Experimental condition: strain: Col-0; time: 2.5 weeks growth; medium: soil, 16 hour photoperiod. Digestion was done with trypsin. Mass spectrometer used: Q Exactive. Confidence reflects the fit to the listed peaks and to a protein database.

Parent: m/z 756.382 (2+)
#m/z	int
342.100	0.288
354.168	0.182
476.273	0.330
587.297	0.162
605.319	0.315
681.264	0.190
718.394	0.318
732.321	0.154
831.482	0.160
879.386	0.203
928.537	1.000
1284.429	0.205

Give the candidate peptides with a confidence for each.
1. [-17.0265]-QLEDDPLLETLDK: 0.99

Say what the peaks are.
476.273 (y4+), 605.319 (y5+), 718.394 (y6+), 831.482 (y7+), 928.537 (y8+), 354.168 (b3+), 681.264 (b6+), 587.297 (y5-H2O+)

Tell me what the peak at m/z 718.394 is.
The peak at m/z 718.394 is assigned to y6+, which represents the last 6 residues (LETLDK), charge 1+.

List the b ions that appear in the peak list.
b3 and b6.

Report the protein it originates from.
(thale cress) hypothetical protein (AT9943_LOCUS11870, A0A7G2ES73), residues 268 to 280; it is shared, with other genes numbering 1.